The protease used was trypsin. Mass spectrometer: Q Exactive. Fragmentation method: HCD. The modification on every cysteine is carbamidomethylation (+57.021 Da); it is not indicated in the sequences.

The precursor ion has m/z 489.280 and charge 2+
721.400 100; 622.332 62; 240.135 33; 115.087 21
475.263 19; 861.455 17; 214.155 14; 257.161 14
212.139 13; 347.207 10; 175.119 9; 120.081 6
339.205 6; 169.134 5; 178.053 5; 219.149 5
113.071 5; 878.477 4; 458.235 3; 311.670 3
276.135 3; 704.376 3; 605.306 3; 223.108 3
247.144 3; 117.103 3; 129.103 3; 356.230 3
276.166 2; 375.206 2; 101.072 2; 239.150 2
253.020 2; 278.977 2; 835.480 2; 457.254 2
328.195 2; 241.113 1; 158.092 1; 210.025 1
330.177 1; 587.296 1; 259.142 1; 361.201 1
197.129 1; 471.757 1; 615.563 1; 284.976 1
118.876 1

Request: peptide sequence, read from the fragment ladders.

The precursor at m/z 489.280, charge 2+, has a neutral mass of 976.545 Da.

The y series is read from the C-terminus and starts from water plus a proton (19.018):
y1 175.119: +156.101 = R
y2 276.166: +101.047 = T
y3 347.207: +71.041 = A
y4 475.263: +128.056 = Q
y5 622.332: +147.069 = F
y6 721.400: +99.068 = V
y7 878.477: +157.077 = R(+0.98)
Delta mass, final y ion to intact peptide (MH+): 99.08 = V

b series, N-terminal residue first, counted from a proton (1.007):
b2 257.161: +256.154 = a gap consistent with K + Q
b3 356.230: +99.069 = V

The matching sequence is VR(cit)VFQATR, which has a calculated mass of 976.545 Da.

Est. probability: 0.90
Peak labels: 101.072 = immonium Q; 120.081 = immonium F; 158.092 = y1-NH3; 175.119 = y1; 219.149 = int VF-CO; 239.150 = b2-H2O; 240.135 = b2-NH3; 247.144 = int VF; 257.161 = b2; 259.142 = y2-NH3; 276.135 = int FQ; 276.166 = y2; 311.670 = y5 2+; 330.177 = y3-NH3; 339.205 = b3-NH3; 347.207 = y3; 356.230 = b3; 361.201 = y6 2+; 375.206 = int VFQ; 457.254 = y4-H2O; 458.235 = y4-NH3; 475.263 = y4; 605.306 = y5-NH3; 622.332 = y5; 704.376 = y6-NH3; 721.400 = y6; 861.455 = y7-NH3; 878.477 = y7